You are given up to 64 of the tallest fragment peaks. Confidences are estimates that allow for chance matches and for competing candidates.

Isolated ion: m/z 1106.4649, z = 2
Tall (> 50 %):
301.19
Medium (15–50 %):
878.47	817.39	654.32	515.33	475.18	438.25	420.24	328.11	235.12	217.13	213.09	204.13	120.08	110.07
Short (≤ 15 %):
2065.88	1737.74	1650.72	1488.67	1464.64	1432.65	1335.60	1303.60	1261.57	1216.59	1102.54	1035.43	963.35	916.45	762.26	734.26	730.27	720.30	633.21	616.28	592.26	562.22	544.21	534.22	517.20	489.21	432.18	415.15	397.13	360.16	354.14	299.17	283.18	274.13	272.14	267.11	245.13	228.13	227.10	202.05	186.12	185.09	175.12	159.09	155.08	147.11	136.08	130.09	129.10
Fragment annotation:
y1 +K	147.11
y2 +G	204.13
y3 +P	301.19
y4 +H	438.25
y6 +SE	654.32
y7 +Y	817.39
y8 +V	916.45
y9 +W	1102.54
y10 +N	1216.59
y11 +S	1303.60
y12 +E	1432.65
y13 +W(+31.99)	1650.72
y14 +S	1737.74
b2 +FP	245.13
b3 +D	360.16
b4 +D	475.18
b5 +S	562.22
y1-H2O	129.10
y1-NH3	130.09
y2-H2O	186.12
y3-H2O	283.18
y4-H2O	420.24
b5-H2O	544.21
a2	217.13
a5	534.22
int(PG)	155.08
int(PD-CO)	185.09
int(PD)	213.09
int(HP)	235.12
int(EH)	267.11
int(PDD)	328.11
int(SEH)	354.14
int(PDDS)	415.15
int(ESNW)	517.20
int(PDDSW(+31.99))	633.21
int(PDDSW(+31.99)E)	762.26
immonium H	110.07
immonium F	120.08
immonium Y	136.08
immonium W	159.09
Sequences that fit: {"FPDDSW(+31.99)ESNWVYSEHPGK": "85%"}
Molecular formula: C100H130N24O34 | Theoretical neutral mass: 2210.9181 Da | Mass error: -1.3 ppm | Matched intensity: 77% | Backbone bonds with an ion: 15 of 17 | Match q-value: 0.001 | Precursor neutral mass: 2210.915 Da | Residues the ladder does not order: F1-P2, S13-E14

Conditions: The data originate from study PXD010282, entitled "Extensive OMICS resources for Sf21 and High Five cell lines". Species in the dataset: Spodoptera frugiperda and Trichoplusia ni. Recorded for this sample: strain: Sf21; material: cells; extract: tryptic peptides, high pH reversed-phase prefractionated; method: MaxQuant Andromeda peak list, HCD FTMS. The enzyme used for digestion was trypsin. Fragment peaks have been charge-reduced to 1+ wherever their charge could be determined.